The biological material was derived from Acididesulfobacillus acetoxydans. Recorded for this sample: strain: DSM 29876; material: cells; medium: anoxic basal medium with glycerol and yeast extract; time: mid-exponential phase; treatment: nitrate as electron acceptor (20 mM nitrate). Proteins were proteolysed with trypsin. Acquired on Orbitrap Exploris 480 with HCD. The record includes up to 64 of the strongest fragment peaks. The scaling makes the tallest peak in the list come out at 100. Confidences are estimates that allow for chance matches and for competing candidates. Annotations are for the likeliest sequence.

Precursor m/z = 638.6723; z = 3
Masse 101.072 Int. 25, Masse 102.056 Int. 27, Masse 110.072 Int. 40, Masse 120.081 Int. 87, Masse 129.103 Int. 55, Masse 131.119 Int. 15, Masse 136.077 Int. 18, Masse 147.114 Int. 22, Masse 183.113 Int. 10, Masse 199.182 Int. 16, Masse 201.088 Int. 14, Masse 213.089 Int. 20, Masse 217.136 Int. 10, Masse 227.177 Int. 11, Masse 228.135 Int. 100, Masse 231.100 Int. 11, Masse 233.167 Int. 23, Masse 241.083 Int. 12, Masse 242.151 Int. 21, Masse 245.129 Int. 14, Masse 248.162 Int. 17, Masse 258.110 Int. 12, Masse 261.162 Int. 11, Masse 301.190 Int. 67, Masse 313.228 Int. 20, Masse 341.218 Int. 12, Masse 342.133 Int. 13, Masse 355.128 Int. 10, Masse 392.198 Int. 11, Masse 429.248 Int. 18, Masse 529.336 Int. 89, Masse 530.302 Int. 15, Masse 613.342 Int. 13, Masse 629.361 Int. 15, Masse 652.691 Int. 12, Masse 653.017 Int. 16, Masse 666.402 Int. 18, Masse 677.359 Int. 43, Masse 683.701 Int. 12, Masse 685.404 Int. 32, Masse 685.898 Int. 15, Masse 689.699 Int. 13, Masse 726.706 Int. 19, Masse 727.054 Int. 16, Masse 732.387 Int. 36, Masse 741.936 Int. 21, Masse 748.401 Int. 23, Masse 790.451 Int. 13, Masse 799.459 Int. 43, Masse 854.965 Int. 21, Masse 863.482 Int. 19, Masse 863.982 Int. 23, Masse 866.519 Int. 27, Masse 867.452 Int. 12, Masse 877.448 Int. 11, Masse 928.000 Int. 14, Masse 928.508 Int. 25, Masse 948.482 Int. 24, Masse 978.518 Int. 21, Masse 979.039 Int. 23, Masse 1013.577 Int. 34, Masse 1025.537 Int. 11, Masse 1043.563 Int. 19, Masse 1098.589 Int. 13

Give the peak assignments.
147.114 [y1], 301.190 [y3], 429.248 [y5], 530.302 [y6], 677.359 [y7], 748.401 [y8], 877.448 [y9], 948.482 [y10], 261.162 [b2], 867.452 [b7], 129.103 [y1-H2O], 233.167 [a2], 392.198 [internal-PFF], 101.072 [immonium Q], 102.056 [immonium E], 120.081 [immonium F]

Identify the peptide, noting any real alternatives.
1. FLSQPFFVAEAFTGAPGK [high]
Another precursor seems to contribute: GGLLQETEQDLLDKFSLHPLATK (4+), giving 228.135 [b3], 248.162 [y2], 529.336 [y5], 666.402 [y6], 866.519 [y8]